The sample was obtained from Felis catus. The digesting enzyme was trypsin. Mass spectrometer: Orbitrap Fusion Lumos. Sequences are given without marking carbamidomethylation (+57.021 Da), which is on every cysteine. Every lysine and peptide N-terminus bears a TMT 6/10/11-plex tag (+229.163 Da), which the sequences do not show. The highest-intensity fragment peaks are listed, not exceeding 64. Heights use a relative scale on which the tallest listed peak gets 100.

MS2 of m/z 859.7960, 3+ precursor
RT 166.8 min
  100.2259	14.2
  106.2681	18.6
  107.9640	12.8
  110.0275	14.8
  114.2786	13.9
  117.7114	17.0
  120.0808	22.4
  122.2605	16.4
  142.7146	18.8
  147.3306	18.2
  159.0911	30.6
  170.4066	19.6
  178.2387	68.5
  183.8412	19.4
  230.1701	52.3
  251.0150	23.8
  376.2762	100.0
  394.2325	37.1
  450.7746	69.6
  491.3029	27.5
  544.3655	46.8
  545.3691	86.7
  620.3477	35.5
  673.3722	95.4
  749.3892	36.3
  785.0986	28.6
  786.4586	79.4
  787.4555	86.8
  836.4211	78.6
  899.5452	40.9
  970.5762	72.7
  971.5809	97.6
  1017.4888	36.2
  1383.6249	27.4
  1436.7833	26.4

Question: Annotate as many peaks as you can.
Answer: y1 +K at 376.2762, y2 +D at 491.3029, y3 +E at 620.3477, y4 +E at 749.3892, y5 +S at 836.4211, b4 at 673.3722, b5 +I at 786.4586, b6 +I at 899.5452, b7 +A at 970.5762, intact tag at 230.1701

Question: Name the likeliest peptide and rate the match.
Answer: SLQDIIAILGMDELSEEDK - very strong

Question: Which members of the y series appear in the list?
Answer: y1, y2, y3, y4 and y5.

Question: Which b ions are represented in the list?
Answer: b4, b5, b6 and b7.